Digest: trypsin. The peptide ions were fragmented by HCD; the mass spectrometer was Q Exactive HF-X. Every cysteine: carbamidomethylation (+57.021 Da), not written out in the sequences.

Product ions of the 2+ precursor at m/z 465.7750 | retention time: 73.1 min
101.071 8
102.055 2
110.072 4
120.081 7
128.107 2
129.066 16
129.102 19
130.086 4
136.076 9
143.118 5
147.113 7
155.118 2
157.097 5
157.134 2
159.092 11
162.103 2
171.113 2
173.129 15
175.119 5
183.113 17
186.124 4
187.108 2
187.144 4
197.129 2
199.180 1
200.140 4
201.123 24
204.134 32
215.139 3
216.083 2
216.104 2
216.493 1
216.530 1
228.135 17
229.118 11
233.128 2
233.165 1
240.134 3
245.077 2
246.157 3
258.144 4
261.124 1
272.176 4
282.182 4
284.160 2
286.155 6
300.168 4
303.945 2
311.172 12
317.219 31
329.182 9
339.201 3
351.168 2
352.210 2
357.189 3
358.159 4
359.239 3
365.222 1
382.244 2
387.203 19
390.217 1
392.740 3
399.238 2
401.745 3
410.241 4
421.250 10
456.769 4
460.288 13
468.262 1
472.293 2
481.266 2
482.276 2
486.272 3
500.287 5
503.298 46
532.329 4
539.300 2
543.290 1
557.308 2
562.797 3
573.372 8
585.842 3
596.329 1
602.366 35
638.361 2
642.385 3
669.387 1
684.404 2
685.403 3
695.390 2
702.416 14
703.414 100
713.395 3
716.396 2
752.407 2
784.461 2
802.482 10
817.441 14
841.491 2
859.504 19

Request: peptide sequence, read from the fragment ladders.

Precursor m/z = 465.7750, charge = 2+, neutral mass = 929.535 Da.

The y ions, taken from the C-terminus, build up from water plus a proton (19.018):
y1 147.113: +128.095 = K
y2 204.134: +57.021 = G
y3 317.219: +113.085 = L/I
y4 503.298: +186.079 = W
y5 602.366: +99.068 = V
y6 703.414: +101.048 = T
y7 802.482: +99.068 = V
y8 859.504: +57.022 = G
MH+ exceeds the last y ion by 71.04, corresponding to A

Reading the b ions from the N-terminus, with a proton (1.007) as the start:
b(n) 129.066: +128.059 = tentatively Q, or A + G, order unknown
b(n) 228.135: +99.069 = V
b(n) 329.182: +101.047 = T

Matched to AGVTVWLGK, 929.533 Da calc. The masses do not tell L from I, so that choice is not read from the ladders.

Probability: 99%
Peak assignments: y6 = 703.414, y4 = 503.298, y5 = 602.366, y2 = 204.134, y3 = 317.219, int(VT) = 201.123, int(TVW) = 387.203, y8 = 859.504, y1-H2O = 129.102, int(VT-H2O) = 183.113, b3 = 228.135, b2 = 129.066, int(VT-CO) = 173.129, b4-H2O = 311.172, immonium W = 159.092, y8-H2O^2+ = 421.250, y7 = 802.482, b4 = 329.182, a2 = 101.071, y1 = 147.113, int(VW) = 286.155, int(TVWL) = 500.287, int(GV) = 157.097, int(LG-CO) = 143.118, int(WL-CO) = 272.176, prec-H2O^2+ = 456.769, int(GVT) = 258.144, y2-H2O = 186.124, b5-H2O = 410.241, a3 = 200.140, y1-NH3 = 130.086, int(WL) = 300.168, int(GVT-H2O) = 240.134, y7-H2O^2+ = 392.740, y6-H2O = 685.403, y4-NH3 = 486.272, y7^2+ = 401.745, int(LG) = 171.113, int(VWL) = 399.238, y2-NH3 = 187.108, y8-H2O = 841.491, y6^2+ = 352.210